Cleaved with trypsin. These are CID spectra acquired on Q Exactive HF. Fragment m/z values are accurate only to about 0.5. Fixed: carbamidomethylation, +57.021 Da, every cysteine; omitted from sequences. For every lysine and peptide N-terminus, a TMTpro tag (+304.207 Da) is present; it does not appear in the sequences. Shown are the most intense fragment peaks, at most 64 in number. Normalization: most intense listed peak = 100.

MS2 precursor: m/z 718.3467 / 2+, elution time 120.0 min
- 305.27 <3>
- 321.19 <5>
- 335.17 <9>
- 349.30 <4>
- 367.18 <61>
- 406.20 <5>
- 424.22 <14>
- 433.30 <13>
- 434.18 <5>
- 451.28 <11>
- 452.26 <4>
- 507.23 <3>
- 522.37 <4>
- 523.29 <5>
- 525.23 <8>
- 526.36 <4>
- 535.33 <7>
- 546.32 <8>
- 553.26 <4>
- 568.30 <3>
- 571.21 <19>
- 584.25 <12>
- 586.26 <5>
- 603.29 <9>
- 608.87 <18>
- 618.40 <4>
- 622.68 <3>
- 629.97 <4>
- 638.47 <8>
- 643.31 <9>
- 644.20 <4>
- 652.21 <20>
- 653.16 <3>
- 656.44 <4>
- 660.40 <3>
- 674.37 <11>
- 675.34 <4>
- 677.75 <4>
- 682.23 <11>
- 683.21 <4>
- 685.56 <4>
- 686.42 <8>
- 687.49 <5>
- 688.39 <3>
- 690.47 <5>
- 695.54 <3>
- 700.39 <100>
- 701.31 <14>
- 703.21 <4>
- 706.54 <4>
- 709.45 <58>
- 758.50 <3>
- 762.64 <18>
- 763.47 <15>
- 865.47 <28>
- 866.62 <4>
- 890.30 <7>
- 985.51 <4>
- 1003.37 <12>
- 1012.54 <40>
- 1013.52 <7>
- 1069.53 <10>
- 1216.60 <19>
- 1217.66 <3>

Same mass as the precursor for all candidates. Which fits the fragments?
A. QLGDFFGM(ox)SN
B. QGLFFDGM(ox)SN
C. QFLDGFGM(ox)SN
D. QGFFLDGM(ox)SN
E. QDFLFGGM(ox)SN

It's A: QLGDFFGM(ox)SN.

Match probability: 99%
Fragment assignments: 367.18 = y3, 406.20 = y4-H2O, 424.22 = y4, 433.30 = b1, 434.18 = b1 isotope, 546.32 = b2, 553.26 = y5-H2O, 571.21 = y5, 586.26 = b3-NH3, 603.29 = b3, 690.47 = a4, 700.39 = b4-H2O, 709.45 = prec-H2O^2, 865.47 = b5, 866.62 = b5 isotope, 890.30 = y8, 1003.37 = y9, 1012.54 = b6, 1013.52 = b6 isotope, 1069.53 = b7, 1216.60 = b8, 1217.66 = b8 isotope